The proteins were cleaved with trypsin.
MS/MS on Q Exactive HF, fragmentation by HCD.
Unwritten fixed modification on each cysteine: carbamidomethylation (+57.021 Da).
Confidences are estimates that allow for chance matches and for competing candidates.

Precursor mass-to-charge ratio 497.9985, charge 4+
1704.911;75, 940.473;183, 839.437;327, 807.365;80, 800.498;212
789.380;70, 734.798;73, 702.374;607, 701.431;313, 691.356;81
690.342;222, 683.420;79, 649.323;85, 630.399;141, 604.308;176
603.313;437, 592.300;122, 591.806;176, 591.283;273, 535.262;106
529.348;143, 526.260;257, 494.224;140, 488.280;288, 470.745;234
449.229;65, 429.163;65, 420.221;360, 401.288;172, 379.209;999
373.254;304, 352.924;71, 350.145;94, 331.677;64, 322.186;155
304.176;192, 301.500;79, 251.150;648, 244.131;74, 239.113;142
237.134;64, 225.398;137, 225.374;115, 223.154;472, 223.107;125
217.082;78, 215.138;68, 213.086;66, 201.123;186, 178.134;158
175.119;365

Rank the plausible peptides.
* HLAGPDTDLETHVDDVVR (0.99)

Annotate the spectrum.
175.12	y1
213.09	internal PD
217.08	internal DT
223.15	a2
237.13	internal HV
239.11	internal TH
251.15	b2
304.18	b3-H2O
322.19	b3
373.25	y3
379.21	b4
420.22	y7 2+
429.16	internal PDTD
470.75	y8 2+
488.28	y4
526.26	y9-H2O 2+
535.26	y9 2+
591.28	b6
591.81	y10 2+
603.31	y5
649.32	y11 2+
702.37	y6
807.37	b8
839.44	y7
940.47	y8
Apparently also in the isolation window: SYKDPVVATQIIR [z=3] - y3 401.29, b4 494.22, y4 529.35, b6 690.34, y6 701.43, y7 800.50